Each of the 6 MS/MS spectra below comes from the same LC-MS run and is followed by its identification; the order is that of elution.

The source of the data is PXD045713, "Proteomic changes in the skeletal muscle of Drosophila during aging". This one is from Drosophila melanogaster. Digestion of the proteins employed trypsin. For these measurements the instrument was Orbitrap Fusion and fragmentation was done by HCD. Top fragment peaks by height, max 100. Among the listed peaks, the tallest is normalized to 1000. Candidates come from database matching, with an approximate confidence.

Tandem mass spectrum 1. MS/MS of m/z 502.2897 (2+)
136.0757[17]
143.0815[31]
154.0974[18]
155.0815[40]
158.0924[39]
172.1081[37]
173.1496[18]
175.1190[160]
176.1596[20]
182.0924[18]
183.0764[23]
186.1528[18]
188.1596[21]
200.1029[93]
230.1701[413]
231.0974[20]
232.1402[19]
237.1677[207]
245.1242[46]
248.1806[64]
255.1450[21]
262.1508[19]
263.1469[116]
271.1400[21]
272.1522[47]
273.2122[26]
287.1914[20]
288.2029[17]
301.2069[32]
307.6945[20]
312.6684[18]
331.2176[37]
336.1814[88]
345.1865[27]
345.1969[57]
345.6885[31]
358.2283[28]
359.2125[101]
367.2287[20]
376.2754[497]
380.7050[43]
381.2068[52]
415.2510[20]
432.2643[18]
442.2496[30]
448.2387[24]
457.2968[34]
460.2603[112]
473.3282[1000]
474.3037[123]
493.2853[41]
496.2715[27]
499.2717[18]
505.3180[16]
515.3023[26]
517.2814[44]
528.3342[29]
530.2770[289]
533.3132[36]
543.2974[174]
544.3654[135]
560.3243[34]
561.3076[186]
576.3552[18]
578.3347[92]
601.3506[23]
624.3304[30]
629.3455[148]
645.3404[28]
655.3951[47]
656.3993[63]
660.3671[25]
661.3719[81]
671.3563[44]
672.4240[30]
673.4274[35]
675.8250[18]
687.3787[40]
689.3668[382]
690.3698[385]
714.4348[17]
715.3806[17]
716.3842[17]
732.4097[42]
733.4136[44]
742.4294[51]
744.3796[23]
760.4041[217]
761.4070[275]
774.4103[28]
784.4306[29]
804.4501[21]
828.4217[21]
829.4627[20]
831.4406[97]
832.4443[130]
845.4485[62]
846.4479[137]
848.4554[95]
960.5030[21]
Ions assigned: {"175.1190": "y1", "262.1508": "y2", "474.3037": "y4", "287.1914": "b1", "415.2510": "b2", "530.2770": "b3", "629.3455": "b4", "742.4294": "b5", "829.4627": "b6", "158.0924": "y1-NH3", "245.1242": "y2-NH3", "601.3506": "a4", "714.4348": "a5", "493.2853": "precursor-H2O++", "230.1701": "whole tag"}
Top candidate: [TMT6plex]-GQDVISR (prob. 90%)

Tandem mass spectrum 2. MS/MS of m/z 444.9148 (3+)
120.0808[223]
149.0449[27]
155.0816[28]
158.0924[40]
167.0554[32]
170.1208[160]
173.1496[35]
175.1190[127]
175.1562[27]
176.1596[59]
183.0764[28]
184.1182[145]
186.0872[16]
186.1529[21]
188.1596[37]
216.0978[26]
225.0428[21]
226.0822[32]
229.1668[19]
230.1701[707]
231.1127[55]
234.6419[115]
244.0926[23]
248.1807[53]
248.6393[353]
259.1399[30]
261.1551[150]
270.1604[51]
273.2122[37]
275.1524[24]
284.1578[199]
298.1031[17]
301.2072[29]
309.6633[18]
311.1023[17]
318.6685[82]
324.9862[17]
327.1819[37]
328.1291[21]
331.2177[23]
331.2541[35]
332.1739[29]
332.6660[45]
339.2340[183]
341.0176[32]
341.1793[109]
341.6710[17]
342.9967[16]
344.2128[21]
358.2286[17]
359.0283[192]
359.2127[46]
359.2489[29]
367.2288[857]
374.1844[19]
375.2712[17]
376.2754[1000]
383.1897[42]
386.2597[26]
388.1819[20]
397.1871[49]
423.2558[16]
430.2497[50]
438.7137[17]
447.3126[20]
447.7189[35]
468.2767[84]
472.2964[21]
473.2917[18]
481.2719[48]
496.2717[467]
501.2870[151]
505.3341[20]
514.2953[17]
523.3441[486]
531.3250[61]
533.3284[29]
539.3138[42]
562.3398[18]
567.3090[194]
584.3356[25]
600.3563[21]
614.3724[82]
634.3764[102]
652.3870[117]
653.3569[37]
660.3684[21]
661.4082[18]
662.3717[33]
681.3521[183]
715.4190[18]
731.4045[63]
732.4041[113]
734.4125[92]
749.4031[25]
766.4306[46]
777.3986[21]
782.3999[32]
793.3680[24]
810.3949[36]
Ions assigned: {"376.2754": "y1", "523.3441": "y2", "652.3870": "y3", "766.4306": "y4", "367.2288": "b1", "184.1182": "b1++", "496.2717": "b2", "248.6393": "b2++", "567.3090": "b3", "284.1578": "b3++", "681.3521": "b4", "341.1793": "b4++", "810.3949": "b5", "359.2489": "y1-NH3", "505.3341": "y2-H2O", "634.3764": "y3-H2O", "749.4031": "y4-NH3", "275.1524": "b3-H2O++", "332.1739": "b4-H2O++", "332.6660": "b4-NH3++", "793.3680": "b5-NH3", "397.1871": "b5-NH3++", "339.2340": "a1", "468.2767": "a2", "539.3138": "a3", "653.3569": "a4", "782.3999": "a5", "158.0924": "AN-CO internal", "186.0872": "AN internal", "216.0978": "NE-CO internal", "226.0822": "NE-H2O internal", "244.0926": "NE internal", "120.0808": "imm F", "230.1701": "whole tag"}
Top candidate: [TMT6plex]-HEANEFK[TMT6plex] (prob. 99%)

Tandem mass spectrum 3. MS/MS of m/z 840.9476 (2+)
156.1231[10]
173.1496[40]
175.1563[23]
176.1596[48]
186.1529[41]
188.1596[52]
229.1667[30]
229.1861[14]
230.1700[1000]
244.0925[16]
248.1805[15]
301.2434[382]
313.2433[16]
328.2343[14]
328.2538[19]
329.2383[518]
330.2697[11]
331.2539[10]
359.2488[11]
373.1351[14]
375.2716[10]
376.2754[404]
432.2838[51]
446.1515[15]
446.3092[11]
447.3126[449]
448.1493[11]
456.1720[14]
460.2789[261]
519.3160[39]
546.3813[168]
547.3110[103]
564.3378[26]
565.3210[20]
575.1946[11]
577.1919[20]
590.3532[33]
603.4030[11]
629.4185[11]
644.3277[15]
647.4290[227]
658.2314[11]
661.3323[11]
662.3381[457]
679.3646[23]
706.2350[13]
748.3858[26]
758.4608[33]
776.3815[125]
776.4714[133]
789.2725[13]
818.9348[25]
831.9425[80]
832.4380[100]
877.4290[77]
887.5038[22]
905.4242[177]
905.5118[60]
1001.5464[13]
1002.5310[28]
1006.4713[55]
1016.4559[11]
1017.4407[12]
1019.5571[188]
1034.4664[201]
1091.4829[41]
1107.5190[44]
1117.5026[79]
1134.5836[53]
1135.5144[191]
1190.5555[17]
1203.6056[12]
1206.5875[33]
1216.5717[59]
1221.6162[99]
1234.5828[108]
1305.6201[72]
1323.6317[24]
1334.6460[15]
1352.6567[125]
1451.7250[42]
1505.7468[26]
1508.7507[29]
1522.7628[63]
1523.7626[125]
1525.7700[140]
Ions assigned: {"376.2754": "y1", "447.3126": "y2", "546.3813": "y3", "647.4290": "y4", "776.4714": "y5", "905.5118": "y6", "1019.5571": "y7", "1134.5836": "y8", "1221.6162": "y9", "1352.6567": "y10", "329.2383": "b1", "460.2789": "b2", "547.3110": "b3", "662.3381": "b4", "776.3815": "b5", "905.4242": "b6", "1034.4664": "b7", "1135.5144": "b8", "1234.5828": "b9", "1305.6201": "b10", "359.2488": "y1-NH3", "629.4185": "y4-H2O", "758.4608": "y5-H2O", "887.5038": "y6-H2O", "1001.5464": "y7-H2O", "1002.5310": "y7-NH3", "1203.6056": "y9-H2O", "1334.6460": "y10-H2O", "644.3277": "b4-H2O", "1016.4559": "b7-H2O", "1017.4407": "b7-NH3", "1117.5026": "b8-H2O", "1216.5717": "b9-H2O", "301.2434": "a1", "432.2838": "a2", "519.3160": "a3", "748.3858": "a5", "877.4290": "a6", "1006.4713": "a7", "1107.5190": "a8", "1206.5875": "a9", "831.9425": "precursor-H2O++", "832.4380": "precursor-NH3++", "244.0925": "NE internal", "373.1351": "NEE internal", "446.1515": "SDNE internal", "448.1493": "MSDN internal", "230.1700": "whole tag"}
Top candidate: [TMT6plex]-VMSDNEETVAK[TMT6plex] (prob. 99%)

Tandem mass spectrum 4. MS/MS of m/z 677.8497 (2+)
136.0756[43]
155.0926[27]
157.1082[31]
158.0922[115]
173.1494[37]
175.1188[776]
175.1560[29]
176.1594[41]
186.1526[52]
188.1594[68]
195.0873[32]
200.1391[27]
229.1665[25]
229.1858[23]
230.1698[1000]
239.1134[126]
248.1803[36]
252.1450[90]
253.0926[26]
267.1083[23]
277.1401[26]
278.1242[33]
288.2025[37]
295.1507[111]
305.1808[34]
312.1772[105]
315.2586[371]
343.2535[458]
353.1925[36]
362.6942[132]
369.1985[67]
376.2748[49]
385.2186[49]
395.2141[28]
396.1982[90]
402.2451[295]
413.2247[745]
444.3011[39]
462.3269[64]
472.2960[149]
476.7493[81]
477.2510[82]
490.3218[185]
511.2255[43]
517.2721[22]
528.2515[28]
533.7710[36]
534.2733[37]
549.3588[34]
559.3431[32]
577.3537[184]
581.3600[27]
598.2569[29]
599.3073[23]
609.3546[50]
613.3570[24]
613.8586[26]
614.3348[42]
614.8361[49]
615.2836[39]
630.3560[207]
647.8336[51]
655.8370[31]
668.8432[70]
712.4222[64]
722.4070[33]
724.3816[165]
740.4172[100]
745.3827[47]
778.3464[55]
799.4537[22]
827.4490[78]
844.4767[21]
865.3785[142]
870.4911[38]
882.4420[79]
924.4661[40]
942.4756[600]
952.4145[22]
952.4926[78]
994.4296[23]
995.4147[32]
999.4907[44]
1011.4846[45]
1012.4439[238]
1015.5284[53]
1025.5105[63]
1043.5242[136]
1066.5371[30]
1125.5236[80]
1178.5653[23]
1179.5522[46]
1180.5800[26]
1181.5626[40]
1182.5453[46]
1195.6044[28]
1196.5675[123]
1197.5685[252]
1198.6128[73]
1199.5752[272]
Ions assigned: {"175.1188": "y1", "312.1772": "y2", "413.2247": "y3", "528.2515": "y4", "615.2836": "y5", "778.3464": "y6", "865.3785": "y7", "1012.4439": "y8", "343.2535": "b1", "490.3218": "b2", "577.3537": "b3", "740.4172": "b4", "827.4490": "b5", "942.4756": "b6", "1043.5242": "b7", "1180.5800": "b8", "157.1082": "y1-H2O", "158.0922": "y1-NH3", "295.1507": "y2-NH3", "395.2141": "y3-H2O", "396.1982": "y3-NH3", "511.2255": "y4-NH3", "598.2569": "y5-NH3", "994.4296": "y8-H2O", "995.4147": "y8-NH3", "559.3431": "b3-H2O", "722.4070": "b4-H2O", "924.4661": "b6-H2O", "1025.5105": "b7-H2O", "315.2586": "a1", "462.3269": "a2", "549.3588": "a3", "712.4222": "a4", "799.4537": "a5", "1015.5284": "a7", "668.8432": "precursor-H2O++", "239.1134": "TH internal", "136.0756": "imm Y", "230.1698": "whole tag"}
Top candidate: [TMT6plex]-LFSYSDTHR (prob. 99%)

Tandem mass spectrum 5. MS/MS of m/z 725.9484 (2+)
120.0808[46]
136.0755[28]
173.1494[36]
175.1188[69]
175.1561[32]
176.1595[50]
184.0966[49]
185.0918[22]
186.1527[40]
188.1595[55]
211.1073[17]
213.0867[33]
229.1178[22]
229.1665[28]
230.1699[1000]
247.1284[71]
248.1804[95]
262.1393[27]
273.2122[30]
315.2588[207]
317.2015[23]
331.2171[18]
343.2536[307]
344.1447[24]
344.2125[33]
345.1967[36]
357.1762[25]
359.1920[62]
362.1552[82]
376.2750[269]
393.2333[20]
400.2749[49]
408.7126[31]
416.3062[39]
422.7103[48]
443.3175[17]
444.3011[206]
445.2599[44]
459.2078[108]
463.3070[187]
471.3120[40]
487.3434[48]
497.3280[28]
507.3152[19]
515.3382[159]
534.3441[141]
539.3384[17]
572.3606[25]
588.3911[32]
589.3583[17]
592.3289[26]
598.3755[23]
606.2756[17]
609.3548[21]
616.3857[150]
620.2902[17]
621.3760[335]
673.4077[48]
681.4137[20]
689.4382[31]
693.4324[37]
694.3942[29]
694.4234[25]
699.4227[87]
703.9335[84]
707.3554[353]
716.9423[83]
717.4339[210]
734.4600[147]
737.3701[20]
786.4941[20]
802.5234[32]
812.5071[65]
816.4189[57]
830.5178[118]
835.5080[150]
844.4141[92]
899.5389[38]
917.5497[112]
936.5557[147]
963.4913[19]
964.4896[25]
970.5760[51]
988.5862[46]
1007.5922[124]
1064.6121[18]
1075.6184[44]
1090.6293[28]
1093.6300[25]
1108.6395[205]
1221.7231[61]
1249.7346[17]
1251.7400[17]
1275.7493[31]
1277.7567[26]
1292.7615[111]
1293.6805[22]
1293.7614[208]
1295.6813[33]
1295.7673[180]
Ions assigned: {"376.2750": "y1", "463.3070": "y2", "534.3441": "y3", "621.3760": "y4", "734.4600": "y5", "835.5080": "y6", "936.5557": "y7", "1007.5922": "y8", "1108.6395": "y9", "343.2536": "b1", "444.3011": "b2", "515.3382": "b3", "616.3857": "b4", "717.4339": "b5", "830.5178": "b6", "917.5497": "b7", "988.5862": "b8", "1075.6184": "b9", "1090.6293": "y9-H2O", "497.3280": "b3-H2O", "598.3755": "b4-H2O", "699.4227": "b5-H2O", "812.5071": "b6-H2O", "899.5389": "b7-H2O", "970.5760": "b8-H2O", "315.2588": "a1", "416.3062": "a2", "487.3434": "a3", "588.3911": "a4", "689.4382": "a5", "802.5234": "a6", "716.9423": "precursor-H2O++", "359.1920": "ISAS internal", "230.1699": "whole tag"}
Top candidate: [TMT6plex]-LTATTISASK[TMT6plex] (prob. 99%)

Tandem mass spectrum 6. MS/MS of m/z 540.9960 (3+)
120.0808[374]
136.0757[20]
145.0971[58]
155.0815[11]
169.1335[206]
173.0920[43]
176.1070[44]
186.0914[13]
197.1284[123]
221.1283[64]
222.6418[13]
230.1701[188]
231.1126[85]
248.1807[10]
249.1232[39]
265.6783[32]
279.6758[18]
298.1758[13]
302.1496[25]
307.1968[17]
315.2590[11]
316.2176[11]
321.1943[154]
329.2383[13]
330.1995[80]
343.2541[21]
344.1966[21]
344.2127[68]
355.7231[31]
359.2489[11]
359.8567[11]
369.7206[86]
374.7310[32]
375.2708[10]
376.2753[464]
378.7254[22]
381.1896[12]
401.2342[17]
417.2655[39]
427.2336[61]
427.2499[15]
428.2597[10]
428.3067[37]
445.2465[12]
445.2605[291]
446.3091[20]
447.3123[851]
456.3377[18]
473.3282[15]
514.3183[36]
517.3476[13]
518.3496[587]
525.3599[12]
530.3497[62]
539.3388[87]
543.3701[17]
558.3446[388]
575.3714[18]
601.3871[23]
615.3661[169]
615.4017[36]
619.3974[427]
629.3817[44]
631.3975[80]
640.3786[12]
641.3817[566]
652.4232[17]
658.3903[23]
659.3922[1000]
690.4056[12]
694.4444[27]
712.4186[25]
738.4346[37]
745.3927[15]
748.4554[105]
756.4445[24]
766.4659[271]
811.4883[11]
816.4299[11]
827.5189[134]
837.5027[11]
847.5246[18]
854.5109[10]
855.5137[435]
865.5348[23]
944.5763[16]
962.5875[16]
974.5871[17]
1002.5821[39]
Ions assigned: {"376.2753": "y1", "447.3123": "y2", "518.3496": "y3", "619.3974": "y4", "766.4659": "y5", "865.5348": "y6", "962.5875": "y7", "344.2127": "b1", "445.2605": "b2", "558.3446": "b3", "659.3922": "b4", "756.4445": "b5", "855.5137": "b6", "1002.5821": "b7", "359.2489": "y1-NH3", "601.3871": "y4-H2O", "748.4554": "y5-H2O", "374.7310": "y5-H2O++", "847.5246": "y6-H2O", "944.5763": "y7-H2O", "427.2499": "b2-H2O", "641.3817": "b4-H2O", "738.4346": "b5-H2O", "837.5027": "b6-H2O", "316.2176": "a1", "417.2655": "a2", "530.3497": "a3", "631.3975": "a4", "827.5189": "a6", "974.5871": "a7", "145.0971": "TA-CO internal", "155.0815": "TA-H2O internal", "169.1335": "PV-CO internal", "173.0920": "TA internal", "197.1284": "PV internal", "221.1283": "FT-CO internal", "231.1126": "FT-H2O internal", "249.1232": "FT internal", "298.1758": "TPV internal", "344.1966": "PVF internal", "445.2465": "TPVF internal", "120.0808": "imm F", "230.1701": "whole tag"}
Top candidate: [TMT6plex]-NTLTPVFTAAK[TMT6plex] (prob. 99%)